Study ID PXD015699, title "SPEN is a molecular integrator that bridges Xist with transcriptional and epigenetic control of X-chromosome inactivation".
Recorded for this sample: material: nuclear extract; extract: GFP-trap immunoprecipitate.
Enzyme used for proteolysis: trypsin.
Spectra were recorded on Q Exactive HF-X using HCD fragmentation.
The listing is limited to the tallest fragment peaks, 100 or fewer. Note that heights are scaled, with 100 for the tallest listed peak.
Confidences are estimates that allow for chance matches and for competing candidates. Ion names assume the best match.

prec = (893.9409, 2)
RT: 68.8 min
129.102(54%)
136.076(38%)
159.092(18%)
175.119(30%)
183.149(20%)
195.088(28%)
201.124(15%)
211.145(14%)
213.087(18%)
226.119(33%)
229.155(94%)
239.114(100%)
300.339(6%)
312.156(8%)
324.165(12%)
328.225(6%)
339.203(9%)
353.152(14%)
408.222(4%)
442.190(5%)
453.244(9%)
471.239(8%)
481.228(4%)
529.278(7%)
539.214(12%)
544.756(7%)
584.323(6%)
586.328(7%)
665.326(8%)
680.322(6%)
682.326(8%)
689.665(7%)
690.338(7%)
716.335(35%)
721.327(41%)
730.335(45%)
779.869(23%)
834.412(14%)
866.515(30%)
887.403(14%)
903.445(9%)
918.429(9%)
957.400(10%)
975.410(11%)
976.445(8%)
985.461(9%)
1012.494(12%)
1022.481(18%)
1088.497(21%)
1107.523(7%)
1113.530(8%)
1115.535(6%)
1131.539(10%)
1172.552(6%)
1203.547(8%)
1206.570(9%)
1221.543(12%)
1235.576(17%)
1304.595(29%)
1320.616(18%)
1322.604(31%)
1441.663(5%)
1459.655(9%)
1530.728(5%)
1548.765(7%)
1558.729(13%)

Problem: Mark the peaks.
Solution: 136.076 is imm(Y), 211.145 is y2-H2O, 229.155 is y2, 239.114 is b2, 324.165 is internal SHV, 328.225 is y3, 353.152 is b3, 471.239 is internal FSHV, 539.214 is b5, 544.756 is b10++, 721.327 is b13-H2O++, 730.335 is b13++, 779.869 is b14++, 834.412 is y15-H2O++, 957.400 is b9-H2O, 975.410 is b9, 1088.497 is b10, 1235.576 is b11, 1304.595 is b12-H2O, 1322.604 is b12, 1441.663 is b13-H2O, 1459.655 is b13, 1530.728 is a14, 1548.765 is y14, 1558.729 is b14

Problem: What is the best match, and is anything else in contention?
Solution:
1) THNGESVSYLFSHVPL (prob. 0.99)

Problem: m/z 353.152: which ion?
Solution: m/z 353.152 is identified as b3, representing the first 3 residues (THN), charge 1+.

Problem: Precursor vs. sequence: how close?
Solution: Expected m/z 893.9416; deviation -0.8 ppm.

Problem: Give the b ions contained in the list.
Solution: b2, b3, b5, b9, b10, b11, b12, b13 and b14.

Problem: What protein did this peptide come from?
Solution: Ribose-phosphate pyrophosphokinase 1 (Prps1, Q9D7G0), residues 303 to 318 (not unique: other genes encoding it, 2).